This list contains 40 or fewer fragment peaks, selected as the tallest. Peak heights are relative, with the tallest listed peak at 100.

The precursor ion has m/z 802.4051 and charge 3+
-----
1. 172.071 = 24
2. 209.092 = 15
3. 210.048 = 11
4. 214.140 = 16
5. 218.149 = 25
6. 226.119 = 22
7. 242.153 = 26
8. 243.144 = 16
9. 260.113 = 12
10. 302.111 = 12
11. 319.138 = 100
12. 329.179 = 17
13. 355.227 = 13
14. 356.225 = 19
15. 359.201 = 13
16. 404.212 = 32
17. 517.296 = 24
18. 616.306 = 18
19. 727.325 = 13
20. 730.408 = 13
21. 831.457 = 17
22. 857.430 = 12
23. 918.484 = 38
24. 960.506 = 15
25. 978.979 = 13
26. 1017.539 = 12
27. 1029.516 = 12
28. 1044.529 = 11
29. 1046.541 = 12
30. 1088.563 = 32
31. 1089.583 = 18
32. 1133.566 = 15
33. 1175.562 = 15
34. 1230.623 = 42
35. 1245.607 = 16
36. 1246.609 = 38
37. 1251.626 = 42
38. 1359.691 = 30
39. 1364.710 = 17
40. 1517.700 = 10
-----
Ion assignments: 218.149: y2 +AK, 404.212: y4 +GE, 517.296: y5 +L, 730.408: y7 +NV, 831.457: y8 +T, 918.484: y9 +S, 1046.541: y10 +Q, 1133.566: y11 +S, 1230.623: y12 +P, 1517.700: y14 +D[Carbamidomethyl]D, 172.071: b2 +NG, 319.138: b3 +F, 1175.562: b10, 329.179: y3-H2O, 1029.516: y10-NH3, 978.979: y18-NH3++, 302.111: b3-NH3
Candidate peptides:
* NGFIQSLKD[Carbamidomethyl]DPSQSTNVLGEAK [35%]
* NGFIQSLKDD[Carbamidomethyl]PSQSTNVLGEAK [35%]
The peaks do not settle the modification site.
Measured neutral mass: 2404.193 Da

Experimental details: Organism of origin: Mus musculus. Sample details: extract: anti-Kv1.2 immunoprecipitate (CHAPS-solubilised). Digestion: trypsin. The experiment used Q Exactive as its mass spectrometer.